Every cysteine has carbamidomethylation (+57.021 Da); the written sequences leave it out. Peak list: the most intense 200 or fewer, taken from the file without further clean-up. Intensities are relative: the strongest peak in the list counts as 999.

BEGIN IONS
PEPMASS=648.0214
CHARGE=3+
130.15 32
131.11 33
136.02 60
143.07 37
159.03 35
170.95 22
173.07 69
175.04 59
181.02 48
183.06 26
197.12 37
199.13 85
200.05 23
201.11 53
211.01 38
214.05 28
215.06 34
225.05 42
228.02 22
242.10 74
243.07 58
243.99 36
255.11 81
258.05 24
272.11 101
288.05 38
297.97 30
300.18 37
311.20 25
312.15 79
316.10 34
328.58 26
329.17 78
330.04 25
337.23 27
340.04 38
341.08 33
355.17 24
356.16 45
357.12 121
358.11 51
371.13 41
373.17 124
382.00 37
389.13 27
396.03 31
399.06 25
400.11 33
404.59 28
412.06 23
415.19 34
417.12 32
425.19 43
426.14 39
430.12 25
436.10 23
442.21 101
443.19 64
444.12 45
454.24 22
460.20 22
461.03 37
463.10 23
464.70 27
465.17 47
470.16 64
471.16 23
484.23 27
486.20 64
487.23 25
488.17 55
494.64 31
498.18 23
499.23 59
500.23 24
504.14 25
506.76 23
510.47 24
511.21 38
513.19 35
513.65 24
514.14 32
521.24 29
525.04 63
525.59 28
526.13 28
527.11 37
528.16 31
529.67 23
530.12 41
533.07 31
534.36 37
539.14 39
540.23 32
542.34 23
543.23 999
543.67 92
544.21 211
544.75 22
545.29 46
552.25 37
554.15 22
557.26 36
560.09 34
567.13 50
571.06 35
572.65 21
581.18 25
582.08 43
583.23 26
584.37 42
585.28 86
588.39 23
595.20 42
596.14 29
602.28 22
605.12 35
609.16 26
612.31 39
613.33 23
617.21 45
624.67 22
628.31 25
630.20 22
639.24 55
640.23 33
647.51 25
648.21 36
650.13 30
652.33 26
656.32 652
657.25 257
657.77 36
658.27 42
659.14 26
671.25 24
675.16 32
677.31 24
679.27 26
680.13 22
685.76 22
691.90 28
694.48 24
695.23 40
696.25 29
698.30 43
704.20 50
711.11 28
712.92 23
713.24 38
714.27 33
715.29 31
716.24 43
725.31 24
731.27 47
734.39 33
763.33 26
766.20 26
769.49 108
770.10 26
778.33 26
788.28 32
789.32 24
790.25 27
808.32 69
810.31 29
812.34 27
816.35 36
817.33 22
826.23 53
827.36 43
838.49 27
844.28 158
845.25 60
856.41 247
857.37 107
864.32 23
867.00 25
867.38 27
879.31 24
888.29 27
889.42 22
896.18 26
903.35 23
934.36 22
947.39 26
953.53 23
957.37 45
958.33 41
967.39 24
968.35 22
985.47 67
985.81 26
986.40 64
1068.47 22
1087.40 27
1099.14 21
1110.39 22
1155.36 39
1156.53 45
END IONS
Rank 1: LQDLSTGEIESILGLTPR, probability 99%
Calculated monoisotopic mass: 1941.0419 Da | Precursor error: +0.3 ppm | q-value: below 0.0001 | From protein: ATPase involved in DNA repair (Tery_0159, Q11A21) | Position in protein: 261-278 | Taxon: Trichodesmium erythraeum | Observed mass: 1941.042 Da
Assignments: [(175.04, "y1"), (242.10, "b2"), (255.11, "y2-NH3"), (272.11, "y2"), (357.12, "b3"), (373.17, "y3"), (442.21, "a4"), (486.20, "y4"), (487.23, "y4 M+1"), (543.23, "y5"), (543.67, "b10^2"), (557.26, "b5"), (656.32, "y6"), (657.25, "y6 M+1"), (769.49, "y7"), (844.28, "b8"), (845.25, "b8 M+1"), (856.41, "y8"), (857.37, "y8 M+1"), (985.47, "y9")]

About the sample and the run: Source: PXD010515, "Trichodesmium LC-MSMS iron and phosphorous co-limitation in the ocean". Sample origin: Trichodesmium erythraeum IMS101. Experimental condition: strain: IMS101. Digestion was done with trypsin. Instrument for these spectra: Orbitrap Fusion. MS2 resolution: low (0.5 m/z tolerance).